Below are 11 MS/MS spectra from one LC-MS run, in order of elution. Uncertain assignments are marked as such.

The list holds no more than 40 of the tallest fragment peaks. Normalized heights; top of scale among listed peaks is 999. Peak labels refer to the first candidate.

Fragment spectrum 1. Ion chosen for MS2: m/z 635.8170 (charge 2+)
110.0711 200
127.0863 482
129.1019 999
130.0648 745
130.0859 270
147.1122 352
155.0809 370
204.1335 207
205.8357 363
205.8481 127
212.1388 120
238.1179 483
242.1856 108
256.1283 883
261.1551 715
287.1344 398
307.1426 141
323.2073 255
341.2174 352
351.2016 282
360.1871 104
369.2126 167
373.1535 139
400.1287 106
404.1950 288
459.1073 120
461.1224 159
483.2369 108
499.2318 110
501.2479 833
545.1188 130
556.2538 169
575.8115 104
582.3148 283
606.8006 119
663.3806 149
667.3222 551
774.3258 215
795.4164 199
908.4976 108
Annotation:
y1 +K 147.1122
y2 +C(+57.02) 307.1426
y3 +P 404.1950
y4 +P 501.2479
y6 +P(+15.99)C(+57.02) 774.3258
b2 +GP 155.0809
b3 +T 256.1283
b4 +I 369.2126
y1-H2O 129.1019
y1-NH3 130.0859
y4-H2O 483.2369
b3-H2O 238.1179
b4-H2O 351.2016
a2 127.0863
a4 341.2174
KP(+15.99)C(+57.02)P internal 499.2318
Likeliest peptide: GPTIKP(+15.99)C(+57.02)PPC(+57.02)K (prob. 75%); alternatively something unlisted (prob. 25%)

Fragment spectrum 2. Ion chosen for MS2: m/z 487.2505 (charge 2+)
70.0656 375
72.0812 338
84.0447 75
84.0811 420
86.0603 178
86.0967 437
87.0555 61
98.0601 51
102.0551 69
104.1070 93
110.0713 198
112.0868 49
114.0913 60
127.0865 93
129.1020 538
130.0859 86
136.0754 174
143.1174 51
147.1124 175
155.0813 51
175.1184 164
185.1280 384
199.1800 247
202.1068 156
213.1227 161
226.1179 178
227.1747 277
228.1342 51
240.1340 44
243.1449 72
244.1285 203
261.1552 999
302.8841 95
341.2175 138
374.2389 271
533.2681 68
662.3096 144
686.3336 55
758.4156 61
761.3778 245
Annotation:
y1 +R 175.1184
y4 +QTE 533.2681
y5 +E 662.3096
b1 +(+26.02)-A 98.0601
a1 70.0656
immonium E-H2O 84.0447
immonium L/I 86.0967
immonium E 102.0551
immonium R-NH3 112.0868
Likeliest peptide: (+26.02)-ATLEQTER (prob. 45%); alternatively something unlisted (prob. 55%)

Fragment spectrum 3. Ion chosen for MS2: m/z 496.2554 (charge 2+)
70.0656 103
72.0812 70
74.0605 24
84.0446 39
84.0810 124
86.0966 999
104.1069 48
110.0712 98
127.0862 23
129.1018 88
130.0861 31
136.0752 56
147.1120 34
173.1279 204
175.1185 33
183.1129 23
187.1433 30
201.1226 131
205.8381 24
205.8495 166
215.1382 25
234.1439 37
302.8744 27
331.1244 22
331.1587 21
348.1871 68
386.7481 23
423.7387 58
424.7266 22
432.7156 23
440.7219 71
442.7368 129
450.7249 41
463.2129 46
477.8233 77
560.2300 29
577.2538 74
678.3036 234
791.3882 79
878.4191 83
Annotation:
y1 +K 147.1120
y2 +S 234.1439
y3 +N 348.1871
y4 +D 463.2129
y5 +N 577.2538
y6 +T 678.3036
y7 +I 791.3882
y8 +S 878.4191
b2 +LS 201.1226
y1-H2O 129.1018
y1-NH3 130.0861
y3-NH3 331.1587
y5-NH3 560.2300
b2-H2O 183.1129
a2 173.1279
IT-CO internal 187.1433
IT internal 215.1382
TND internal 331.1244
immonium T 74.0605
immonium K-NH3 84.0810
immonium L/I 86.0966
Likeliest peptide: LSITNDNSK (prob. 75%); alternatively something unlisted (prob. 25%)

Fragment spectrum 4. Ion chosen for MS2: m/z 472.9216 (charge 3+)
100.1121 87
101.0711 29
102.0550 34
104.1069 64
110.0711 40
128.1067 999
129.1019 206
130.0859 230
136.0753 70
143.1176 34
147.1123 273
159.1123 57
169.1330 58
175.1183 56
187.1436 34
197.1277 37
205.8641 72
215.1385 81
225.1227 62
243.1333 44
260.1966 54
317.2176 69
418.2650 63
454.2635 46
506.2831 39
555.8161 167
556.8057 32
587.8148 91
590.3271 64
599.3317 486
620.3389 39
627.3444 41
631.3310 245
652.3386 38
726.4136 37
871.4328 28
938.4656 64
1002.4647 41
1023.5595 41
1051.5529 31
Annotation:
y1 +K 147.1123
y2 +I 260.1966
y3 +G 317.2176
y3^2 159.1123
y4 +T 418.2650
y10^2 587.8148
y11^2 +S 631.3310
b2 +(+42.01)-IS 243.1333
b5 +VRE 627.3444
b7 +PM(+15.99) 871.4328
y1-H2O 129.1019
y1-NH3 130.0859
y7-CH4SO 726.4136
y10-CH4SO^2 555.8161
y11-CH4SO^2 599.3317
b2-H2O 225.1227
a1 128.1067
a2 215.1385
immonium Q 101.0711
immonium E 102.0550
Likeliest peptide: (+42.01)-ISVREPM(+15.99)QTGIK (prob. 85%); alternatively something unlisted (prob. 15%)

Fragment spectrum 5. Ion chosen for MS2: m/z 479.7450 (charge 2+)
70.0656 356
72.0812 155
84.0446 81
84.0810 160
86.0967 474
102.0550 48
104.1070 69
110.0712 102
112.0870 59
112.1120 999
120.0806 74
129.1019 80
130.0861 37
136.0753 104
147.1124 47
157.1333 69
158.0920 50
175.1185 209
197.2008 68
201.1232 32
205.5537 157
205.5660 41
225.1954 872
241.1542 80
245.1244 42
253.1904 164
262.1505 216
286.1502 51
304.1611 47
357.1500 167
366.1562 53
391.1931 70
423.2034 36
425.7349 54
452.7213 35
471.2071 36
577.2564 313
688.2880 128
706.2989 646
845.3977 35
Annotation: none made
Likeliest peptide: unidentified

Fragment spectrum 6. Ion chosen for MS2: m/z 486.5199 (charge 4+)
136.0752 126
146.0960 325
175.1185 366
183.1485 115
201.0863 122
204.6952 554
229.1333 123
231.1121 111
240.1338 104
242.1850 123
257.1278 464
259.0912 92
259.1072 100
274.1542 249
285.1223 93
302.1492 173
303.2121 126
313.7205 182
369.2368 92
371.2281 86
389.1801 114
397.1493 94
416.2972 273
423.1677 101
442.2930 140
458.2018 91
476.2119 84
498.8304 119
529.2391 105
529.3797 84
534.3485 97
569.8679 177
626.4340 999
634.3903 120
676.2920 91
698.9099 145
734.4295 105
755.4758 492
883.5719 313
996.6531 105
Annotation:
y1 +R 175.1185
y2 +K 303.2121
y3 +I 416.2972
y4 +I 529.3797
y5 +P 626.4340
y5^2 313.7205
y6 +E 755.4758
y7 +K 883.5719
y7^2 442.2930
y8 +L 996.6531
y8^2 498.8304
y9^2 +A 534.3485
y10^2 +A 569.8679
y11^2 +E 634.3903
y12^2 +E 698.9099
y13^2 +A 734.4295
b2 +(+26.02)-QF 302.1492
b3 +S 389.1801
b4 +S 476.2119
b6 +AE 676.2920
y6-H2O^2 369.2368
b2-NH3 285.1223
b4-H2O 458.2018
b5-H2O 529.2391
a2 274.1542
AE internal 201.0863
LK internal 242.1850
EE internal 259.0912
LKE internal 371.2281
Likeliest peptide: (+26.02)-QFSSAEEAALKEPIIKR (prob. 90%)

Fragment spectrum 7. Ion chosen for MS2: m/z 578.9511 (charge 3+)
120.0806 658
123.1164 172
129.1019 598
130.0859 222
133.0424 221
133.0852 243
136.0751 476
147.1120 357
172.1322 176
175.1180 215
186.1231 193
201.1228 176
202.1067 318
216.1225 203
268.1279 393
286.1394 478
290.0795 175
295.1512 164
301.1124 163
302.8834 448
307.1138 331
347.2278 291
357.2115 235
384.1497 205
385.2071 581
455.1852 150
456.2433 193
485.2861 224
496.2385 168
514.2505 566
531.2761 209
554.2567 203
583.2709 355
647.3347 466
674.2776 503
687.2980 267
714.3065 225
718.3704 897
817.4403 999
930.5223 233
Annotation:
y1 +K 147.1120
y3 +TV 347.2278
y6 +NDA 647.3347
y7 +A 718.3704
y8 +V 817.4403
y9 +I 930.5223
b3 +(+42.01)-VSG 286.1394
b4 +V 385.2071
b5 +E 514.2505
b6 +C(+57.02) 674.2776
y1-H2O 129.1019
y1-NH3 130.0859
b3-H2O 268.1279
b5-H2O 496.2385
a2 201.1228
a4 357.2115
EC(+57.02) internal 290.0795
AND internal 301.1124
immonium C(cam) 133.0424
Likeliest peptide: (+42.01)-VSGVEC(+57.02)MIVANDATVK (prob. 90%)

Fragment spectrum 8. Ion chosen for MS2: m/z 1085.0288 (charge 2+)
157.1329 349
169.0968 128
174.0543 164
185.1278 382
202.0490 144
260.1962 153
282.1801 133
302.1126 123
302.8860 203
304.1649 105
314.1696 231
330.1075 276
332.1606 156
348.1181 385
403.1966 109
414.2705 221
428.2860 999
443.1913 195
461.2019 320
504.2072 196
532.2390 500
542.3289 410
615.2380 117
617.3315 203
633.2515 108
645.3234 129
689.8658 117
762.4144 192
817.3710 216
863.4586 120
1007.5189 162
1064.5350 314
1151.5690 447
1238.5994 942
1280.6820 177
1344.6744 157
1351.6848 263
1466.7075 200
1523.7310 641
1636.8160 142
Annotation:
y12 1466.7075
b2 +LA 185.1278
b3 +E 314.1696
b4 +M(+15.99) 461.2019
y5-NH3 542.3289
b4-H2O 443.1913
a2 157.1329
Likeliest peptide: LAEM(+15.99)GLATQAFHYC(+57.02)EVIAK with an M+1 precursor (prob. 30%); alternatively something unlisted (prob. 70%)

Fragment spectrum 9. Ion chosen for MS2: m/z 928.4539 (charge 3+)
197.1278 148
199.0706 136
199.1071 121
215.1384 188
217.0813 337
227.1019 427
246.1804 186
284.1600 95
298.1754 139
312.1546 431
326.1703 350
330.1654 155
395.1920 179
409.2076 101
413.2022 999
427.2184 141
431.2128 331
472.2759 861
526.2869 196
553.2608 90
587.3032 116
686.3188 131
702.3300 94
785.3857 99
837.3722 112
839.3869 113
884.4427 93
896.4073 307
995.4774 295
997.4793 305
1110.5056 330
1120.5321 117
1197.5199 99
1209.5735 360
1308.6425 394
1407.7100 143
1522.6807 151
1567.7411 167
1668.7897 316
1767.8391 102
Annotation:
y16 1767.8391
y16^2 884.4427
b4 431.2128
b3-H2O 284.1600
b4-H2O 413.2022
b5-H2O 526.2869
b10-H2O 997.4793
VTQ(+0.98)-H2O internal 312.1546
VTQ(+0.98) internal 330.1654
Likeliest peptide: TVTQ(+0.98)LVAEDGSRVYVVGTAHFSDDSK with an M+1 precursor (prob. 50%); alternatively something unlisted (prob. 50%)

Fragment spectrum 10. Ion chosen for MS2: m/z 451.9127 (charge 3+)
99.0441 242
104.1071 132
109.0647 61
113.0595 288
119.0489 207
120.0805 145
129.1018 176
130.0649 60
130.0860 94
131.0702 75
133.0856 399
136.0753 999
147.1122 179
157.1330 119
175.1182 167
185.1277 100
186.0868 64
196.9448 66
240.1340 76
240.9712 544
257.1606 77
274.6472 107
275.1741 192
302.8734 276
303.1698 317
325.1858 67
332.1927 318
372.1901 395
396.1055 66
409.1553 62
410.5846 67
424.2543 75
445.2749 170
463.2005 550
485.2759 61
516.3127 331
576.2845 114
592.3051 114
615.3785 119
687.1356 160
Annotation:
y1 +K 147.1122
y2 +Q 275.1741
y3 +G 332.1927
y4 +I 445.2749
y5 +A 516.3127
y6 +V 615.3785
b2 +(+26.02)-LY 303.1698
b3 +C(+57.02) 463.2005
b4 +I 576.2845
y1-H2O 129.1018
y1-NH3 130.0860
y2-H2O 257.1606
AI-CO internal 157.1330
AI internal 185.1277
GQ internal 186.0868
immonium Y 136.0753
Likeliest peptide: (+26.02)-LYC(+57.02)IYVAIGQK (prob. 90%)

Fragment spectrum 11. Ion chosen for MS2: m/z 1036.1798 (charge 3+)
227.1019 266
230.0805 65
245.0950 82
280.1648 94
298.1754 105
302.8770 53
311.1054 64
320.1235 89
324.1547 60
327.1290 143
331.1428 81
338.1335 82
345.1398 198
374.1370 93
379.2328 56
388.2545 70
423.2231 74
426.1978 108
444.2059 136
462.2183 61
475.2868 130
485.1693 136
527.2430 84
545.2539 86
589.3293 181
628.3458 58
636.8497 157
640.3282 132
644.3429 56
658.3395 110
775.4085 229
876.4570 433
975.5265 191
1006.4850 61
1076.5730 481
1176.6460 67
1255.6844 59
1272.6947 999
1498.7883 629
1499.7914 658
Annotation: none made
Likeliest peptide: no reliable match

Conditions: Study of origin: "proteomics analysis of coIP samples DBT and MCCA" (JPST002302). The sample originates from Mus musculus. Heart lysates in RIPA buffer immunoprecipitated with anti-DBT, anti-MCCA or IgG on protein G beads; tryptic peptides analysed label-free by nanoLC C18 on Q Exactive HF, positive ESI, data-dependent acquisition. The proteins underwent trypsin digestion. These are HCD spectra.